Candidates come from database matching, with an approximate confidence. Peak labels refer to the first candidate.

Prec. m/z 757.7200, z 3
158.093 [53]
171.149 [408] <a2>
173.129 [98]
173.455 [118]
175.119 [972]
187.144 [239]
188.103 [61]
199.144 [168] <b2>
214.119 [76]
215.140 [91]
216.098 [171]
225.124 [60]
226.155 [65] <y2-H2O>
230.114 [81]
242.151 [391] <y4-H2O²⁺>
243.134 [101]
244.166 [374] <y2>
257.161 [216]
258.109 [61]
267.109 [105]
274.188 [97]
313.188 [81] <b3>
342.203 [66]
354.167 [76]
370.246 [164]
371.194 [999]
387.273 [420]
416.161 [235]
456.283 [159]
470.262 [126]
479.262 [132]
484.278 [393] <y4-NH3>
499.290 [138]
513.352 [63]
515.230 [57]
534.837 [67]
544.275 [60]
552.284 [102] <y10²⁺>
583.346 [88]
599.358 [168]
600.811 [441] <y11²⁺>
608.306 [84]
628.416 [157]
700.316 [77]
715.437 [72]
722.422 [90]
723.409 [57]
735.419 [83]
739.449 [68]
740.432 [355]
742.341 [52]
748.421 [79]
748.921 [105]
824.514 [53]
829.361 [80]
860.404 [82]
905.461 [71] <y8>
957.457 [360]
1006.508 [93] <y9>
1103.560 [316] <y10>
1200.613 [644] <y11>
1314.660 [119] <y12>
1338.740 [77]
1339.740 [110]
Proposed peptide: VVNTTQTNVNPPTSSTEEKPK [fairly high, 90%]
Modifications: none | Elemental formula: C95H159N27O37 | Theoretical neutral mass: 2270.1390 Da | Error: -0.4 ppm | Source protein: DNA polymerase III subunit gamma/tau (dnaX, D5RCU7)

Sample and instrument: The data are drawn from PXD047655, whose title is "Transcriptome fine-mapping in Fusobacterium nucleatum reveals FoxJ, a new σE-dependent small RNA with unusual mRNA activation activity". The origin of the sample is Fusobacterium nucleatum subsp. nucleatum ATCC 23726. Cleavage enzyme: trypsin. The mass spectrometer used was Orbitrap Fusion, with HCD as the fragmentation method.